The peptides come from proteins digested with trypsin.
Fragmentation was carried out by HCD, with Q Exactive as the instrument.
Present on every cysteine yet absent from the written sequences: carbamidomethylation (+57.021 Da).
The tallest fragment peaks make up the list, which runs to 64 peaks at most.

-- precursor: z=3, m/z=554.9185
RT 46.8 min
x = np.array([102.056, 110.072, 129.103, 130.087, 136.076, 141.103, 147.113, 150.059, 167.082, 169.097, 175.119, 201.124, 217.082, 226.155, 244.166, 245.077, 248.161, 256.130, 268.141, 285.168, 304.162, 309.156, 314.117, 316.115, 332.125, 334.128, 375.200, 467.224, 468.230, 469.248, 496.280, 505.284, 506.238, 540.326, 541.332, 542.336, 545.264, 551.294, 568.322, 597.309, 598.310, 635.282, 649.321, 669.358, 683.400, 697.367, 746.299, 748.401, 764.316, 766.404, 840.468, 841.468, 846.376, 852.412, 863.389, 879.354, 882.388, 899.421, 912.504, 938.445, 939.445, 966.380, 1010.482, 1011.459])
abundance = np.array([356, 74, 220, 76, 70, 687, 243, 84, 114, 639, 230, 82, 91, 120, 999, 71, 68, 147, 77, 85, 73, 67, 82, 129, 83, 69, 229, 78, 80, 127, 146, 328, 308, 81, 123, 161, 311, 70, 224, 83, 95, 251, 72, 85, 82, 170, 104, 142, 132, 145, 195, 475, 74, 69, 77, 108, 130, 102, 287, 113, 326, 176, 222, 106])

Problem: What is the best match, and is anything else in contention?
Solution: QRPSVESDEEMAER
Confidence in the match: near certain
Alternative assignments: none close

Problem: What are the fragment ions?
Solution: 102.056 [imm. E] | 175.119 [y1] | 268.141 [b2-17] | 285.168 [b2] | 304.162 [y2] | 314.117 [internal-EMA-18] | 332.125 [internal-EMA] | 375.200 [y3] | 469.248 [b4] | 506.238 [y4] | 540.326 [a5] | 551.294 [b5-17] | 568.322 [b5] | 635.282 [y5] | 697.367 [b6] | 764.316 [y6] | 879.354 [y7] | 882.388 [b8-17] | 899.421 [b8] | 966.380 [y8]